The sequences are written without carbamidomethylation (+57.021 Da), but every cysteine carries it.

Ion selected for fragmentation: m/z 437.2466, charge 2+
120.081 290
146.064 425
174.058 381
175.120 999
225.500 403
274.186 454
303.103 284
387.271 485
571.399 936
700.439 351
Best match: (ac)-MEALLVR - confident
Theoretical neutral mass: 872.4790 Da | Error: -0.4 ppm | Share of listed intensity explained: 86% | Bond coverage: 5 of 6
Ions assigned: 146.064 [a1]; 174.058 [b1]; 175.120 [y1]; 274.186 [y2]; 303.103 [b2]; 387.271 [y3]; 571.399 [y5]; 700.439 [y6]

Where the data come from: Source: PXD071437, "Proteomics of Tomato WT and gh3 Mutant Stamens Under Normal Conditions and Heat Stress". Sample organism: Solanum lycopersicum. The proteins were cleaved with trypsin. Which instrument? Q Exactive.